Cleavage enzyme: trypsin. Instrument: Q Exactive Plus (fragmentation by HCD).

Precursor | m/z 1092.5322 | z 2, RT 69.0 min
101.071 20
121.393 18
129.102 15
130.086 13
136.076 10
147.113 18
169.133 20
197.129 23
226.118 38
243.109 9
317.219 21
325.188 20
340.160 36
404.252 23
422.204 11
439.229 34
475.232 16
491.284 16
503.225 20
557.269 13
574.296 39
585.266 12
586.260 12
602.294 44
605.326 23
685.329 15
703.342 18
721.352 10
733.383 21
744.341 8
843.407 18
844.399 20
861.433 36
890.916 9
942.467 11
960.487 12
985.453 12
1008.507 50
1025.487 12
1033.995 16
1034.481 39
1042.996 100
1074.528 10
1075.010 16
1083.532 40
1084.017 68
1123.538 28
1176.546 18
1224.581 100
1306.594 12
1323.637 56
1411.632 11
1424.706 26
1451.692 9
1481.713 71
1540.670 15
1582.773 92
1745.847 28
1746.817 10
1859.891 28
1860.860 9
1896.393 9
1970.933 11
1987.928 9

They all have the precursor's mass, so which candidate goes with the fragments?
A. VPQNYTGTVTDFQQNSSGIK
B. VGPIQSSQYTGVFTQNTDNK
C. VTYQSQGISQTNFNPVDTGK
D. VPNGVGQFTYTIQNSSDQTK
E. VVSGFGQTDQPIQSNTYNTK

Option A: VPQNYTGTVTDFQQNSSGIK. The number of matched b and y ions is 26 for A, 5 for B, 2 for C, 4 for D and 2 for E.

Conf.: 0.99
Matched peaks:
147.113: y(1)
317.219: y(3)
404.252: y(4)
491.284: y(5)
605.326: y(6)
733.383: y(7)
861.433: y(8)
1008.507: y(9)
1123.538: y(10)
1224.581: y(11)
1424.706: y(13)
1481.713: y(14)
1582.773: y(15)
1745.847: y(16)
1859.891: y(17)
1987.928: y(18)
1042.996: y(19)^2
197.129: b(2)
325.188: b(3)
439.229: b(4)
602.294: b(5)
703.342: b(6)
960.487: b(9)
1176.546: b(11)
1323.637: b(12)
1451.692: b(13)
129.102: y(1)-H2O
130.086: y(1)-NH3
1970.933: y(18)-NH3
985.453: y(18)-H2O^2
1033.995: y(19)-H2O^2
1034.481: y(19)-NH3^2
422.204: b(4)-NH3
585.266: b(5)-NH3
685.329: b(6)-H2O
843.407: b(8)-H2O
942.467: b(9)-H2O
1306.594: b(12)-NH3
169.133: a(2)
574.296: a(5)
1083.532: precursor-H2O^2
1084.017: precursor-NH3^2
226.118: int. PQ
243.109: int. QN
340.160: int. PQN
503.225: int. PQNY
101.071: imm. Q
136.076: imm. Y